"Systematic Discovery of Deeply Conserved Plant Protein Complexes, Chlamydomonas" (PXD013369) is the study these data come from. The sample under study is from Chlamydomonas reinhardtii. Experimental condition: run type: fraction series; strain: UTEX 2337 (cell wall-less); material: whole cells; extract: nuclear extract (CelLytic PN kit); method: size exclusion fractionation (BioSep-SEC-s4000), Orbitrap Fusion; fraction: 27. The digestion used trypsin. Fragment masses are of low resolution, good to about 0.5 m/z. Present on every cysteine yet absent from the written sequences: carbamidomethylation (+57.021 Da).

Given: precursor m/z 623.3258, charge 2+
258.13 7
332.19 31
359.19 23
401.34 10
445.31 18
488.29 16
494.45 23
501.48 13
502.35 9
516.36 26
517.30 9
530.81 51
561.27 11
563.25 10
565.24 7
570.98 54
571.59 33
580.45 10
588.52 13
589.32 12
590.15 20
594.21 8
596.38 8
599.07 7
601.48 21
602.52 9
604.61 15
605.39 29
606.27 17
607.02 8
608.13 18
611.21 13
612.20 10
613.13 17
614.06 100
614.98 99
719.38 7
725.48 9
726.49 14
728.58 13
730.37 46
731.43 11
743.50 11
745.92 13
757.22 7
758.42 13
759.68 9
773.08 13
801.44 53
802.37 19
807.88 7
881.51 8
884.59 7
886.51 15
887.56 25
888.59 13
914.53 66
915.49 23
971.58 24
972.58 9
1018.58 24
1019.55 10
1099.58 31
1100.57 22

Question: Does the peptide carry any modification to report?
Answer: No, none to report.

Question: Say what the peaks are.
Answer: y2-NH3 258.13, y3 332.19, b3 359.19, y4 445.31, b4 488.29, y5 516.36, y5 isotope 517.30, b5 601.48, b5 isotope 602.52, p-H2O++ 614.06, b6 730.37, b6 isotope 731.43, y7 758.42, b7 801.44, b7 isotope 802.37, a8 886.51, y8 887.56, y8 isotope 888.59, b8 914.53, b8 isotope 915.49, b9 971.58, b9 isotope 972.58, b10 1099.58, b10 isotope 1100.57

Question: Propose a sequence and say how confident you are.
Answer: RSDELEAIGQK - confident, 99%

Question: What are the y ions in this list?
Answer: y3, y4, y5, y7 and y8.

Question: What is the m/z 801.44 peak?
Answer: The ion b7 accounts for m/z 801.44: the first 7 residues (RSDELEA), charge 1+.